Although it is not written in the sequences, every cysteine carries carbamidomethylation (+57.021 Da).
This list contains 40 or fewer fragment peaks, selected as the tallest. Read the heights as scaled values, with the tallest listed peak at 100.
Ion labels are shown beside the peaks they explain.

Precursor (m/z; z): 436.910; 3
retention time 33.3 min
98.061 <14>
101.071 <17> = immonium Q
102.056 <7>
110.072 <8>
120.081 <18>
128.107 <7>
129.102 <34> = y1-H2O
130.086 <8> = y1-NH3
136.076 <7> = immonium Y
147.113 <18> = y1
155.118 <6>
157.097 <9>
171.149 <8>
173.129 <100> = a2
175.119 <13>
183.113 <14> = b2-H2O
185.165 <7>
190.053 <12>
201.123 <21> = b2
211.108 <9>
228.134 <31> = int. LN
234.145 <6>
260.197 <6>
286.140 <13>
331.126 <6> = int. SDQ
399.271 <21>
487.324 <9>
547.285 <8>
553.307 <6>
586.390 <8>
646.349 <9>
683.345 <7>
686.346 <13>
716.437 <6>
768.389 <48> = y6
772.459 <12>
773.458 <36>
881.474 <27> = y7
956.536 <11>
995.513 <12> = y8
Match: TVLNISDQYKK
Confidence: 99%
Modifications: none | Bonds covered: 5 of 10 | Source protein: BCL domain-containing protein (A0A5K4EZG3)
Likely co-fragmented peptide: VGEVVQLK (2+), giving b2 157.097, y2 260.197, b3 286.140, y4 487.324, y5 586.390, y7 772.459

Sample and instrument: The material is from Schistosoma mansoni. Conditions of this sample: material: esophageal fragment; time: adult, 45 days after mouse infection. The proteins were cleaved with trypsin.